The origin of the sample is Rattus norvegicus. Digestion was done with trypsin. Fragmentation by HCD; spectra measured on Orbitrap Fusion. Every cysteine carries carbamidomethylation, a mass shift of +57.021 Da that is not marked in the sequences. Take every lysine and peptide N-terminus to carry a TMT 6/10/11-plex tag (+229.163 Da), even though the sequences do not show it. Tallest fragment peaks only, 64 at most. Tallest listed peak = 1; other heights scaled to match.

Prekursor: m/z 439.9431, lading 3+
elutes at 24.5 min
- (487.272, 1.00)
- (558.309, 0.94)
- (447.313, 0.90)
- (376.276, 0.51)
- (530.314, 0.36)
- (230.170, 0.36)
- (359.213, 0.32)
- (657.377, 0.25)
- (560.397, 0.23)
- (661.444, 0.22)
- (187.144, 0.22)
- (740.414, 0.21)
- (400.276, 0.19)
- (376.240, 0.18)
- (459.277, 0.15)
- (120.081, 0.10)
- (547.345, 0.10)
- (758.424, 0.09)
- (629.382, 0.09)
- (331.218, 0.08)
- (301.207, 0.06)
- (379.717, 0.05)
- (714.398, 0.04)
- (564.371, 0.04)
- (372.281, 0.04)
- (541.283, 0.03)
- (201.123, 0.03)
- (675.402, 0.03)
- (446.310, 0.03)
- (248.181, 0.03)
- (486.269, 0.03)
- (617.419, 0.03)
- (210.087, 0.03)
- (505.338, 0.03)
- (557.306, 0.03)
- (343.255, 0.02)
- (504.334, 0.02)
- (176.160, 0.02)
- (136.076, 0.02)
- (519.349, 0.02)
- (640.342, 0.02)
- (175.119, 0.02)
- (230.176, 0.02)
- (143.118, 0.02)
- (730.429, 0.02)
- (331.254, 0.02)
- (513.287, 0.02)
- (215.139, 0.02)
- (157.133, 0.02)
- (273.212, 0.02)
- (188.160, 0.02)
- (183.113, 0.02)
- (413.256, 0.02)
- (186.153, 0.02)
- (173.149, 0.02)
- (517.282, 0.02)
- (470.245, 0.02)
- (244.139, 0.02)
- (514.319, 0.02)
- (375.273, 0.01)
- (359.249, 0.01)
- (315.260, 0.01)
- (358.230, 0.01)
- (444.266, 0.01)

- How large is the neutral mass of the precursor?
  Subtract 1.00728 from the m/z and multiply the result by 3: 1316.807 Da.

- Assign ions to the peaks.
  183.113 internal VT-H2O
187.144 internal TL-CO
201.123 internal VT
215.139 internal TL
230.170 whole tag
331.218 a1
359.213 b1
359.249 y1-NH3
376.276 y1
447.313 y2
459.277 a2
470.245 b2-NH3
487.272 b2
530.314 a3
541.283 b3-NH3
558.309 b3
560.397 y3
629.382 a4
657.377 b4
661.444 y4
730.429 a5
740.414 b5-H2O
758.424 b5

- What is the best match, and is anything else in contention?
  EQAVTLAK
Match confidence: confident

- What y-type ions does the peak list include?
  y1, y2, y3 and y4.

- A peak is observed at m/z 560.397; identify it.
  At m/z 560.397 the ion is y3, which denotes the last 3 residues (LAK), charge 1+.

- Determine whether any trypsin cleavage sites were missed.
  Zero.

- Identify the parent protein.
  Succinate--CoA ligase [ADP-forming] subunit beta, mitochondrial (Sucla2, A0A8I6A1U8), residues 219 to 226 (not unique: other genes encoding it, 1).